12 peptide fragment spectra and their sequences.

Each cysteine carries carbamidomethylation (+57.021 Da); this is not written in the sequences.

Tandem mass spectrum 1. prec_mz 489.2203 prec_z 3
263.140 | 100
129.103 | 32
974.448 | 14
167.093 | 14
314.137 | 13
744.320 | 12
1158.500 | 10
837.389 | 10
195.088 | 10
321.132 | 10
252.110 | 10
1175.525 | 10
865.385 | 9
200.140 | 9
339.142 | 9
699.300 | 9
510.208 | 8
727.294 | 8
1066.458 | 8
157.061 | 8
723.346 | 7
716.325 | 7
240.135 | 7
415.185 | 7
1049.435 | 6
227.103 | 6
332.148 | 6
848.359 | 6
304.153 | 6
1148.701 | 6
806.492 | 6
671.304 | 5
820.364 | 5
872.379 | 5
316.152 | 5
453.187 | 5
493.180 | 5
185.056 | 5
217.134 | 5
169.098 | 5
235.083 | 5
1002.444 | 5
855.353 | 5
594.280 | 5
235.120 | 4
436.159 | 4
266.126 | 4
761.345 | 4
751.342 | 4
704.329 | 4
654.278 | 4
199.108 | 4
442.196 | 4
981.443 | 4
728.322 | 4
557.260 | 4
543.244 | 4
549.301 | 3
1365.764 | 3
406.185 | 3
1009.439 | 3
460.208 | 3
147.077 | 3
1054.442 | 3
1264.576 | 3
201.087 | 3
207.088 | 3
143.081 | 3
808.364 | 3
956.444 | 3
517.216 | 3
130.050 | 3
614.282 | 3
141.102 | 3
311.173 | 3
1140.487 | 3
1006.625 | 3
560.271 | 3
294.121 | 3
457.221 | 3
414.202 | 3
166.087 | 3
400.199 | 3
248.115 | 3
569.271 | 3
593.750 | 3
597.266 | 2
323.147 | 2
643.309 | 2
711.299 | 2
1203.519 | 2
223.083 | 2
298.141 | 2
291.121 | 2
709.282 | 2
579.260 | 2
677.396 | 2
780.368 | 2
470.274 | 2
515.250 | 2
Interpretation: SNHNGPHQHGHPF
Confidence: 99%
Peaks accounted for:
263.140 y2
744.320 b7
321.132 b3-H2O
1175.525 a11
339.142 b3
510.208 b5
727.294 b7-NH3
1066.458 b10
716.325 a7
1049.435 b10-NH3
332.148 int(HGH)
872.379 b8
453.187 b4
493.180 b5-NH3
185.056 b2-NH3
855.353 b8-NH3
594.280 y5
436.159 b4-NH3
981.443 a9
557.260 int(PHQHG)
406.185 int(HNGP)
1009.439 b9
460.208 y12+++
1264.576 y11
956.444 y8
457.221 y4
166.087 y1
400.199 y3
593.750 b11-NH3++
323.147 int(QHG)
1203.519 b11

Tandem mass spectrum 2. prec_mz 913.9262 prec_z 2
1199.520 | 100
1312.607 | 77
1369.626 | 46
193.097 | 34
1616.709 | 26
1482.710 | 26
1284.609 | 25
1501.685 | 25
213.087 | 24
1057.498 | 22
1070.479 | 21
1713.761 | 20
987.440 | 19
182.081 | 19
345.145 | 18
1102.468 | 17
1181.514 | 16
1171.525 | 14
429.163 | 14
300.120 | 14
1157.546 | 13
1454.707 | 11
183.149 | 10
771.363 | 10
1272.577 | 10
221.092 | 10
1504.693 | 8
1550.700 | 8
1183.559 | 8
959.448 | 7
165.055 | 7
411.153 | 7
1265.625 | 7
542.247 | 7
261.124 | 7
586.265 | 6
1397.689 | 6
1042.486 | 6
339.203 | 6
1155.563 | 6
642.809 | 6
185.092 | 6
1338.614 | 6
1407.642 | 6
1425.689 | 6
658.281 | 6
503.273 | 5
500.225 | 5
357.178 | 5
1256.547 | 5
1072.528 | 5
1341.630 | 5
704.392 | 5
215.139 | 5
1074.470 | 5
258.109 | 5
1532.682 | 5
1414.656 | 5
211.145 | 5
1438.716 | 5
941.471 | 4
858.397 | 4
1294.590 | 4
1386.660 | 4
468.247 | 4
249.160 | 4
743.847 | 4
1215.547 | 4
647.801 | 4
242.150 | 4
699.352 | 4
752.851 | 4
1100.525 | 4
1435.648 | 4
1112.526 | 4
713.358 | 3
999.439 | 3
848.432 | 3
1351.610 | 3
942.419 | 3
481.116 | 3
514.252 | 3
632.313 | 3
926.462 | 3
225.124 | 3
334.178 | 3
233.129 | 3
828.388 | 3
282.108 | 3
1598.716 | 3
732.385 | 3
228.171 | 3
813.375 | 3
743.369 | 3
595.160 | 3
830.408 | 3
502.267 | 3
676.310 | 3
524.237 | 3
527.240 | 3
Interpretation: IPDSEIDREGAEIGYY
Confidence: 99%
Peaks accounted for:
1312.607 b12
1616.709 y14
1482.710 b14
1284.609 a12
1501.685 y13
1057.498 y9
1713.761 y15
182.081 y1
345.145 y2
429.163 int(PDSE)
300.120 int(PDS)
1454.707 a14
183.149 a2
1183.559 b11
542.247 b5
1397.689 a13
1155.563 a11
1425.689 b13
258.109 int(EGA)
1414.656 y12
211.145 b2
1294.590 b12-H2O
647.801 b12-H2O++
1112.526 b10
514.252 a5
926.462 b8
334.178 int(IGY)
282.108 int(PDS-H2O)
1598.716 y14-H2O
524.237 b5-H2O

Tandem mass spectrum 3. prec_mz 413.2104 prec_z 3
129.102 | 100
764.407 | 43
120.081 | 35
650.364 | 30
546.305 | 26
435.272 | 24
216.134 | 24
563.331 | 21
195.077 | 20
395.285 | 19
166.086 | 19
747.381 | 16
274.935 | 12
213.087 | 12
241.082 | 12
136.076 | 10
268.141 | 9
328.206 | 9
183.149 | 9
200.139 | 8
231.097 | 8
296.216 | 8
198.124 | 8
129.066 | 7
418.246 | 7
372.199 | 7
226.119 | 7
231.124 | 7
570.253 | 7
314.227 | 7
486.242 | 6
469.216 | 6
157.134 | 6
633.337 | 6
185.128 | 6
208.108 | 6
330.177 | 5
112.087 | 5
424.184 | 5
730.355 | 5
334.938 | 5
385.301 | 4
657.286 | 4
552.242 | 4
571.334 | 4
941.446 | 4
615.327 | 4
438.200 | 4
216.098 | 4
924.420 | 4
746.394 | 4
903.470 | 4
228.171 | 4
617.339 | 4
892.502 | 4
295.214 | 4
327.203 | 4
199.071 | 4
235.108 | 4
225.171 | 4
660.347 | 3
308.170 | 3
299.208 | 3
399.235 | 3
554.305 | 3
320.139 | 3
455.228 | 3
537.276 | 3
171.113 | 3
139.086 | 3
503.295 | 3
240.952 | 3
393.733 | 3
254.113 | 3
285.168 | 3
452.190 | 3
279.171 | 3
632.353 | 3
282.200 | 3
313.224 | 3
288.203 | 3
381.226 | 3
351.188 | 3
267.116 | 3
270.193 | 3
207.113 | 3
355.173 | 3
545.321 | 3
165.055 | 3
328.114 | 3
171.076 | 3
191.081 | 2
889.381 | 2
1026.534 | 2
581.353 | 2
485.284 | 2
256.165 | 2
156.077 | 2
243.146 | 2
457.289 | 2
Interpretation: EESKNSQRLF
Confidence: 99%
Peaks accounted for:
764.407 y6
120.081 Imm-F
650.364 y5
546.305 y4-NH3
435.272 y3
563.331 y4
166.086 y1
747.381 y6-NH3
241.082 b2-H2O
231.097 a2
418.246 y3-NH3
372.199 int(SQR)
570.253 b5-H2O
486.242 int(NSQR)
633.337 y5-NH3
330.177 int(SKN)
112.087 Imm-R-NH3
657.286 b6-H2O
941.446 b8-H2O
746.394 y6-H2O
892.502 y7
279.171 y2
632.353 y5-H2O
545.321 y4-H2O
328.114 b3-H2O
485.284 int(SQRL)

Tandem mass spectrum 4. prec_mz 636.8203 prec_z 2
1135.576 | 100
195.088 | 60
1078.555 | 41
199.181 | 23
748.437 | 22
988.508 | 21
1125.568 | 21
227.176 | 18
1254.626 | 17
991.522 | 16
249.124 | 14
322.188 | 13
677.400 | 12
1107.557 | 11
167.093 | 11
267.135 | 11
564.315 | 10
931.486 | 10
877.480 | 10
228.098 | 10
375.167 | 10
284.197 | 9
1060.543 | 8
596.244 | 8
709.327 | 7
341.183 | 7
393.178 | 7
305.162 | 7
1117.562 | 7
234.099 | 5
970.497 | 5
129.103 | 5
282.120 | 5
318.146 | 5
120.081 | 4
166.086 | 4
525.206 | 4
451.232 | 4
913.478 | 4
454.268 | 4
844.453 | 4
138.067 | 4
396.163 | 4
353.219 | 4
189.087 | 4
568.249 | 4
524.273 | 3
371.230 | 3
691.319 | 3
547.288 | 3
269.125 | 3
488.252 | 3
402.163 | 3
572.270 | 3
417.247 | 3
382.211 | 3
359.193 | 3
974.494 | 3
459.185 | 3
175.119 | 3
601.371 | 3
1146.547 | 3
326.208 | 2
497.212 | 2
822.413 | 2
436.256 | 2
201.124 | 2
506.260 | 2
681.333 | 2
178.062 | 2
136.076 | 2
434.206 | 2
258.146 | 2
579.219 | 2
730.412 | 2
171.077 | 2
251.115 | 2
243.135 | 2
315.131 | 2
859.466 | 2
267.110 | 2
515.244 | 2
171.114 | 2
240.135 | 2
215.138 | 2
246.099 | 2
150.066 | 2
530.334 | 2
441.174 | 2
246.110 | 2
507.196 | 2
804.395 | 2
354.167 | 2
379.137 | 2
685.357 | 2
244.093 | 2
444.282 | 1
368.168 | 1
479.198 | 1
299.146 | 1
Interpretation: HGSNEAILERF
Confidence: 99%
Peaks accounted for:
1135.576 y10
195.088 b2
1078.555 y9
199.181 int(IL-CO)
748.437 y6
227.176 int(IL)
991.522 y8
322.188 y2
677.400 y5
1107.557 b10
167.093 a2
564.315 y4
877.480 y7
1060.543 y9-H2O
596.244 b6
709.327 b7
305.162 y2-NH3
1117.562 y10-H2O
282.120 b3
120.081 Imm-F
166.086 y1
525.206 b5
451.232 y3
396.163 b4
568.249 a6
691.319 b7-H2O
547.288 y4-NH3
402.163 int(SNEA)
974.494 y8-NH3
497.212 a5
822.413 b8
681.333 a7
434.206 y3-NH3
579.219 b6-NH3
243.135 int(LE)
315.131 int(NEA)
859.466 y7-H2O
215.138 int(LE-CO)
507.196 b5-H2O
804.395 b8-H2O
379.137 b4-NH3
244.093 int(NE)
368.168 a4

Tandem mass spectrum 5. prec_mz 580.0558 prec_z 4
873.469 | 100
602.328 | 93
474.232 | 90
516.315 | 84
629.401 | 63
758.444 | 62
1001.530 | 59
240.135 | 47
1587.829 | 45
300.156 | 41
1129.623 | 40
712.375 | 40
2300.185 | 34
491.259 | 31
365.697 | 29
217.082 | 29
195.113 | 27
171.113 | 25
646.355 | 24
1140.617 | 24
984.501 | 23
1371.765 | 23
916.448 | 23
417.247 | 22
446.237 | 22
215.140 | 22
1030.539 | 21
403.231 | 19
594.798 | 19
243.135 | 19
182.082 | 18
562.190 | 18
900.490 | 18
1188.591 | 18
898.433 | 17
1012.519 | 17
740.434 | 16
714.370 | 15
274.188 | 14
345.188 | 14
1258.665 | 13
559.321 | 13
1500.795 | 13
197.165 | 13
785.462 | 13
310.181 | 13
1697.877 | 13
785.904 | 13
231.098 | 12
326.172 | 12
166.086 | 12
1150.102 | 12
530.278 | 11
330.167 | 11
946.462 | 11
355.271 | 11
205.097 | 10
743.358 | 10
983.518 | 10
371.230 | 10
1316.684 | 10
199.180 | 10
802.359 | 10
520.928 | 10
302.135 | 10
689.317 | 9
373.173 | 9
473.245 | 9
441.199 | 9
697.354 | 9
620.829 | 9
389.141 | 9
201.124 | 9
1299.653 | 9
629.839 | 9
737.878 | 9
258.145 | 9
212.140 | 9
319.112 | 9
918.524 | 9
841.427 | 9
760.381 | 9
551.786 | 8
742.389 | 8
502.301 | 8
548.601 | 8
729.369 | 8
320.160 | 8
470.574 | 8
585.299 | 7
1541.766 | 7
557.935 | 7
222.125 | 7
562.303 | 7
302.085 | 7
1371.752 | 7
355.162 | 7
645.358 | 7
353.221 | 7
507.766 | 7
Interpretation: RSTEKQSELEKQDEIVREL
Confidence: 99%
Peaks accounted for:
873.469 y7
602.328 b5
474.232 b4
516.315 y4
629.401 y5
758.444 y6
1001.530 y8
240.135 int(EK-H2O)
1587.829 y13
1129.623 y9
712.375 b6-H2O
365.697 b6++
217.082 int(SE)
984.501 y8-NH3
417.247 y3
446.237 a4
594.798 b10++
243.135 y2-H2O
1188.591 b10
740.434 y6-H2O
345.188 b3
1258.665 y10
1500.795 y12
1697.877 y14-H2O
785.904 y13-NH3++
231.098 int(TE)
530.278 b9++
330.167 int(SEL)
946.462 b8
983.518 y8-H2O
371.230 int(LEK)
1316.684 b11
620.829 y10-H2O++
1299.653 b11-NH3
629.839 y10++
258.145 int(EK)
742.389 y12-NH3++
729.369 b18+++
585.299 b5-NH3
1541.766 b13-H2O
1371.752 y11
353.221 int(LEK-H2O)

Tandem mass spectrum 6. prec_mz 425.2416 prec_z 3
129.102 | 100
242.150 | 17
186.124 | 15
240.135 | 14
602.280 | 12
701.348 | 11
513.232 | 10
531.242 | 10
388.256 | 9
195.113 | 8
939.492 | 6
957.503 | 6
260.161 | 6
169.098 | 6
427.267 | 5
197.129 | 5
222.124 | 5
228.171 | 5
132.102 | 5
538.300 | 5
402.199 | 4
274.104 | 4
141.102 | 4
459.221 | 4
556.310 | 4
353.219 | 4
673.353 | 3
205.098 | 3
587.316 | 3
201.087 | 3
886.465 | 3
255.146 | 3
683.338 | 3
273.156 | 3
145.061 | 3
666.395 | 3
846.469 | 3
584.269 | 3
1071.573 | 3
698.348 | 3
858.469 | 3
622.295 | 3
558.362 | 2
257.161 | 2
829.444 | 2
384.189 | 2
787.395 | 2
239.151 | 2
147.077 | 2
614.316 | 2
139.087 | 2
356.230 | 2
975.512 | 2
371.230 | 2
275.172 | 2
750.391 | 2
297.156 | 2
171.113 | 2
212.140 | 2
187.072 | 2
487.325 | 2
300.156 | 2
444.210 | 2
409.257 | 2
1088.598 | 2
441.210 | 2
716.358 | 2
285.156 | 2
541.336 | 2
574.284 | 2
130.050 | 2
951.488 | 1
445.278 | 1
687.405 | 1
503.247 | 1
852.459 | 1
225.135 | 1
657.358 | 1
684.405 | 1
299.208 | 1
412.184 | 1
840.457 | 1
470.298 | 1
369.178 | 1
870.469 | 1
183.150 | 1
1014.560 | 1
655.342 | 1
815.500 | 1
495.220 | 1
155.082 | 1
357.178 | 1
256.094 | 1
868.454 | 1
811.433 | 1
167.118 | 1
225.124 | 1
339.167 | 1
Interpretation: GKSGEKEAVKQL
Confidence: 98%
Peaks accounted for:
242.150 y2-H2O
186.124 b2
388.256 y3
260.161 y2
169.098 b2-NH3
427.267 int(AVKQ)
132.102 y1
402.199 int(KSGE)
274.104 int(SGE)
459.221 b5
587.316 b6
886.465 b9
255.146 b3-H2O
273.156 b3
1071.573 y10-NH3
698.348 b7-H2O
858.469 a9
558.362 y5
787.395 b8
356.230 int(VKQ)
371.230 y3-NH3
487.325 y4
300.156 int(EAV)
444.210 int(GEKE)
1088.598 y10
441.210 b5-H2O
716.358 b7
285.156 b6-H2O++
541.336 y5-NH3
687.405 y6
299.208 int(AVK)
470.298 y4-NH3
1014.560 b10
815.500 y7
256.094 int(SGE-H2O)
868.454 b9-H2O

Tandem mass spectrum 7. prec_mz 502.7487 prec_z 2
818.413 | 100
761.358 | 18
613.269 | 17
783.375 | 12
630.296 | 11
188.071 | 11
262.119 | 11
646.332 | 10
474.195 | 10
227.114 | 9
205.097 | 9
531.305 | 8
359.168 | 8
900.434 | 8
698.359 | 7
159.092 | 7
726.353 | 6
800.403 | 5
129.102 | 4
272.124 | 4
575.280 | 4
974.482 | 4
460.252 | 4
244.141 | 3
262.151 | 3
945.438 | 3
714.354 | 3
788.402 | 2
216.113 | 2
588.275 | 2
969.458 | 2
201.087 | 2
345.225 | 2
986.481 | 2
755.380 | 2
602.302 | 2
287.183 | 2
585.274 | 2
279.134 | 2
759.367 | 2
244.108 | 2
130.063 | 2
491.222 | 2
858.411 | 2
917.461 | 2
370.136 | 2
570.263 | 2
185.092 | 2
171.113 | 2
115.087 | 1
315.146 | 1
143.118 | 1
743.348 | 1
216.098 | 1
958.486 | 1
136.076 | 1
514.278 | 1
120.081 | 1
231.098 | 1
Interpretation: SRDDRLGW
Confidence: 99%
Peaks accounted for:
761.358 y6
613.269 b5-NH3
783.375 b7-NH3
630.296 b5
262.119 y2
646.332 y5
474.195 b4
227.114 b2-NH3
205.097 y1
531.305 y4
359.168 b3
900.434 y7-NH3
159.092 Imm-W
726.353 b6-NH3
800.403 b7
244.141 b2
602.302 a5
244.108 y2-H2O
917.461 y7
171.113 int(LG)
143.118 int(LG-CO)
743.348 y6-H2O
514.278 y4-NH3

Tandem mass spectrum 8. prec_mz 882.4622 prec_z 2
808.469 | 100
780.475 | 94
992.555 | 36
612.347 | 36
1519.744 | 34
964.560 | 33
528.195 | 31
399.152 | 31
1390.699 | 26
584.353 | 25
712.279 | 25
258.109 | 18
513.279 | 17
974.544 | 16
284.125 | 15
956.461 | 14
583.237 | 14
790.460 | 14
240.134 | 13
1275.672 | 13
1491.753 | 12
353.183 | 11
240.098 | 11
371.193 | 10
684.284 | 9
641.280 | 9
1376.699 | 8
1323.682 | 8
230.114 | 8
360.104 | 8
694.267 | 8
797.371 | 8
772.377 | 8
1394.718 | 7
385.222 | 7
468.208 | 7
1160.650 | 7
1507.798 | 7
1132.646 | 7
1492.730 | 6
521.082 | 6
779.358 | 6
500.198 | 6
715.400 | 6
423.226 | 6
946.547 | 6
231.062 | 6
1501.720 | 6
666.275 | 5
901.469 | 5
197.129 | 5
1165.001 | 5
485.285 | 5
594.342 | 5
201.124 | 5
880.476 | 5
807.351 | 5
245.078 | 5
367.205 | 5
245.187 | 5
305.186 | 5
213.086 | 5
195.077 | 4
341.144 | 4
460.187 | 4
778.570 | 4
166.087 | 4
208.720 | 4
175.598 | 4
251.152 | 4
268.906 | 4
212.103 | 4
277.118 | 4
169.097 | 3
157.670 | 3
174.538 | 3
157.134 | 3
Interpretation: EVRQVPVPSPADDEIL
Confidence: 99%
Peaks accounted for:
808.469 b7
780.475 a7
992.555 b9
612.347 b5
1519.744 b14
964.560 a9
528.195 int(PADDE)
399.152 int(PADD)
1390.699 b13
584.353 a5
513.279 b4
974.544 b9-H2O
284.125 int(PAD)
956.461 y9
583.237 int(PSPADD)
790.460 b7-H2O
1275.672 b12
1491.753 a14
353.183 int(PSPA)
641.280 int(PADDEI)
360.104 int(DDE)
772.377 y7
385.222 b3
468.208 int(PSPAD)
1160.650 b11
1132.646 a11
1501.720 b14-H2O
485.285 a4
594.342 b5-H2O
201.124 a2
245.187 y2

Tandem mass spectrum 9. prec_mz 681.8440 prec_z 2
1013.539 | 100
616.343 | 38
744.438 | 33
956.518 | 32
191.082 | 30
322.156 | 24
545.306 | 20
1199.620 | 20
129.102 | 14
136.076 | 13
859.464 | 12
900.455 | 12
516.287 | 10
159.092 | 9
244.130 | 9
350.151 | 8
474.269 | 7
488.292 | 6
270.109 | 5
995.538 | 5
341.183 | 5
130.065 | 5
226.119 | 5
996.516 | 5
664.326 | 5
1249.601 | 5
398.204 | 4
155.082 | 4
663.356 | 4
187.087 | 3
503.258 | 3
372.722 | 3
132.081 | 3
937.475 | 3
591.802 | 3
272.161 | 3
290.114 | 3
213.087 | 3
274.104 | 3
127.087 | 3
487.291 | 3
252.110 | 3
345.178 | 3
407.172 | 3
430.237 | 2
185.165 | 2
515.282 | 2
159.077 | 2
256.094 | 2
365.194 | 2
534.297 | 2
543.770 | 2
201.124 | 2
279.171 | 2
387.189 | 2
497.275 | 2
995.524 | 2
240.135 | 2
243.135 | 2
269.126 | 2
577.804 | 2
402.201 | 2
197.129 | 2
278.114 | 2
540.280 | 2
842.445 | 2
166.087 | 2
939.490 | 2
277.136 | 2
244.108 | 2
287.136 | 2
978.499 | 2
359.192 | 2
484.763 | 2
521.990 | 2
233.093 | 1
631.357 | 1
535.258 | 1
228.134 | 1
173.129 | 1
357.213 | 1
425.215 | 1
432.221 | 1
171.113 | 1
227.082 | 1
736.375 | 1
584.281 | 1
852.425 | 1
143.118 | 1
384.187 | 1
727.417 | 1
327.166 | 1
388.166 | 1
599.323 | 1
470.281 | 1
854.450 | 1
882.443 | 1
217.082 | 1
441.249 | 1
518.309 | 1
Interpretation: YWGPDKAAGREL
Confidence: 99%
Peaks accounted for:
1013.539 y10
616.343 y6
744.438 y7
956.518 y9
322.156 a2
545.306 y5
1199.620 y11
136.076 Imm-Y
859.464 y8
159.092 Imm-W
244.130 int(DK)
350.151 b2
474.269 y4
270.109 int(GPD)
341.183 int(PDK)
996.516 y10-NH3
398.204 int(GPDK)
155.082 int(GP)
372.722 y7++
591.802 y11-NH3++
213.087 int(PD)
127.087 int(GP-CO)
407.172 b3
430.237 y8++
995.524 y10-H2O
243.135 y2-H2O
540.280 int(PDKAAG)
842.445 y8-NH3
939.490 y9-NH3
244.108 int(WG)
727.417 y7-NH3

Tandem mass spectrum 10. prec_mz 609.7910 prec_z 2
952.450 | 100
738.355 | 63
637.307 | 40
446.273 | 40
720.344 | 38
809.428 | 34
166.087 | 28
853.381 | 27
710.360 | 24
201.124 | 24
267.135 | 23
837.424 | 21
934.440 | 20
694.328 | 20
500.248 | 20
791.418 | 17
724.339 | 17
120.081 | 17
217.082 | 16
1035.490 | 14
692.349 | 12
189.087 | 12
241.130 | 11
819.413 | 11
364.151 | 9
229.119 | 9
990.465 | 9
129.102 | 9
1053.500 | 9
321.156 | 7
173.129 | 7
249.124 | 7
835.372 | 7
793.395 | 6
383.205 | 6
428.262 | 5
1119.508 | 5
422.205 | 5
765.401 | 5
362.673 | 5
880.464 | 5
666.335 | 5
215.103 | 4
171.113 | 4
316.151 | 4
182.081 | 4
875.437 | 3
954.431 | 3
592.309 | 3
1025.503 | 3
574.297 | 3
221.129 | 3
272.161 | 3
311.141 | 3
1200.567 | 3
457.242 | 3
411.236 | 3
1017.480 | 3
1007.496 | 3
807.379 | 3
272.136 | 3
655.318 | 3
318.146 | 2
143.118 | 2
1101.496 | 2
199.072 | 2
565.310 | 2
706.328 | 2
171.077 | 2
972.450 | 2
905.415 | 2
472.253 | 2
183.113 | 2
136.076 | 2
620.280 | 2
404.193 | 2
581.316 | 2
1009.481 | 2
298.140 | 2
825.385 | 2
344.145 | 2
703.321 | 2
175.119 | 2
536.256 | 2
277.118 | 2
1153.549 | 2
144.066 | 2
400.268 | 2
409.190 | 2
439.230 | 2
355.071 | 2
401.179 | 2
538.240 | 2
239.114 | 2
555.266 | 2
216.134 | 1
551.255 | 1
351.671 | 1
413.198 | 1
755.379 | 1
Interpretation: VEDRHTVDTF
Confidence: 99%
Peaks accounted for:
952.450 b8
738.355 b6
637.307 b5
720.344 b6-H2O
809.428 a7
166.087 y1
710.360 a6
201.124 a2
267.135 y2
837.424 b7
934.440 b8-H2O
500.248 b4
120.081 Imm-F
217.082 int(DT)
1035.490 b9-H2O
189.087 int(DT-CO)
819.413 b7-H2O
364.151 y3-H2O
229.119 b2
990.465 y8
1053.500 b9
249.124 y2-H2O
1119.508 y9
215.103 int(VD)
316.151 a3
875.437 y7
1025.503 a9
272.136 int(DR)
1101.496 y9-H2O
199.072 int(DT-H2O)
972.450 y8-H2O
472.253 a4
620.280 b5-NH3
344.145 b3
401.179 int(EDR)
538.240 int(EDRH)
239.114 int(HT)
551.255 y9-H2O++

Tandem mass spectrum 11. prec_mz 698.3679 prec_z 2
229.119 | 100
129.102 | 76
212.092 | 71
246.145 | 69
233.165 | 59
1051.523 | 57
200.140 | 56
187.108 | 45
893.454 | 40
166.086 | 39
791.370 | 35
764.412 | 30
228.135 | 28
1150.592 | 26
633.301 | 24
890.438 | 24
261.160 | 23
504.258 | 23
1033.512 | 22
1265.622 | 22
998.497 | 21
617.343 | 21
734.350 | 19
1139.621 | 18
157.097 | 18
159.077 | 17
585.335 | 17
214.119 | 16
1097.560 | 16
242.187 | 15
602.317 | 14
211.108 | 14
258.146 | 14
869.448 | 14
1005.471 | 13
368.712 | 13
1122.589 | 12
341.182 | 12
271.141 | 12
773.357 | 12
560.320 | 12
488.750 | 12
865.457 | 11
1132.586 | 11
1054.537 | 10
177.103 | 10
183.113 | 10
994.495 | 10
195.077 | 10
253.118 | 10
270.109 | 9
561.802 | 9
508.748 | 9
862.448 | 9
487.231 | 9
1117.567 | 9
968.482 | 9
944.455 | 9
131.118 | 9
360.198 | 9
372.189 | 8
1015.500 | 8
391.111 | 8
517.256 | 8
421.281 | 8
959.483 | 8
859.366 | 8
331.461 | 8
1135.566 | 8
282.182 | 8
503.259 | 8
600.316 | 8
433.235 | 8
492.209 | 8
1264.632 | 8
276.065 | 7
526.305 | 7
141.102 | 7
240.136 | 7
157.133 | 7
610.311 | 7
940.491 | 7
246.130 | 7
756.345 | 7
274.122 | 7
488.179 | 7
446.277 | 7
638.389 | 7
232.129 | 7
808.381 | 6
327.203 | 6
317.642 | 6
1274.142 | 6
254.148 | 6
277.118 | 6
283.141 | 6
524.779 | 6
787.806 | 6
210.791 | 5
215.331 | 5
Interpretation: FLKGNGFETGVNL
Confidence: 99%
Peaks accounted for:
229.119 y2-NH3
246.145 y2
233.165 a2
1051.523 b10
893.454 b8
764.412 b7
228.135 y2-H2O
1150.592 b11
261.160 b2
1033.512 b10-H2O
617.343 b6
258.146 int(TGV)
1122.589 a11
271.141 int(GVN)
560.320 b5
488.750 b9-H2O++
865.457 a8
1132.586 b11-H2O
994.495 b9
1117.567 y11-H2O
372.189 int(TGVN)
517.256 b10-H2O++
600.316 b6-NH3
1264.632 b12
240.136 int(TGV-H2O)
446.277 b4
327.203 y3-H2O

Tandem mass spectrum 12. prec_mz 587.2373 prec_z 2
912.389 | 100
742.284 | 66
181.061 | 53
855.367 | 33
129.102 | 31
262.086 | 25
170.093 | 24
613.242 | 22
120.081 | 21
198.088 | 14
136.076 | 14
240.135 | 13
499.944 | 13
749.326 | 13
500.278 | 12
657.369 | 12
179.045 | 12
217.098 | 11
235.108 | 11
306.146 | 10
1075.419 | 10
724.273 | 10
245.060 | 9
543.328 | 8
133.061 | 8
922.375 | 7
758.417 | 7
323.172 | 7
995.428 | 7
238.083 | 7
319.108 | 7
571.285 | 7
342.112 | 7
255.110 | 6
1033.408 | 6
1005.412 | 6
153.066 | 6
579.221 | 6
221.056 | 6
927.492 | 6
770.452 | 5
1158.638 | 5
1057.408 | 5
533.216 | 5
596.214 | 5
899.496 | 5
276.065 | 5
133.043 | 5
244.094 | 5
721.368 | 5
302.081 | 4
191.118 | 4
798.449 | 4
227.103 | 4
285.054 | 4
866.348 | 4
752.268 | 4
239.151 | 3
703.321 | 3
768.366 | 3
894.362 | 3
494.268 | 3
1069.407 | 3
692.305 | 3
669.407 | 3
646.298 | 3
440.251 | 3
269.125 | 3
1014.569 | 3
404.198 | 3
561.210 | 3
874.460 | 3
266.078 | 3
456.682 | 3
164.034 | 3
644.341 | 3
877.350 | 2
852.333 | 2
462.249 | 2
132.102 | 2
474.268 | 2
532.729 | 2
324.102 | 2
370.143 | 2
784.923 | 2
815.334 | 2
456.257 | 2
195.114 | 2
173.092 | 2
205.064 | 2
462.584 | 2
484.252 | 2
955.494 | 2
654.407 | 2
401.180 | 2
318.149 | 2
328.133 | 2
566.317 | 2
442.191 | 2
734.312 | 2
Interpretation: NM[Oxidation]GIERDCY
Confidence: 99%
Peaks accounted for:
912.389 y7
742.284 y5
855.367 y6
262.086 b2
613.242 y4
198.088 b2-CH4SO
136.076 Imm-Y
724.273 y5-H2O
245.060 b2-NH3
995.428 y8-CH4SO
319.108 b3
342.112 y2
255.110 b3-CH4SO
596.214 y4-NH3
133.043 Imm-C(cam)
302.081 b3-NH3
768.366 b7-CH4SO
561.210 int(ERDC)
324.102 y2-H2O
815.334 b7-NH3
456.257 int(GIER)
401.180 int(ERD)
318.149 int(M[Oxidation]GI)

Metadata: Origin (species): Caenorhabditis elegans. The study asks whether the disordered C-terminal domain of the synaptonemal complex protein SYP-4 carries phosphorylation sites that regulate meiotic crossovers in C. elegans. HA-tagged SYP-4 was immunoprecipitated from meiotic nuclei of synchronised young adults (three biological replicates; two trypsin-digested, one chymotrypsin-digested) and analysed for phosphosites. There are no treatment or genotype comparisons. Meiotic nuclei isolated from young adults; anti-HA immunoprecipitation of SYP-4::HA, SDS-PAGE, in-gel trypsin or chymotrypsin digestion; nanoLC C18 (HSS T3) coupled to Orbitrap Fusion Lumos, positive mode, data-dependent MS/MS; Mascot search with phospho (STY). Cleavage enzyme: chymotrypsin.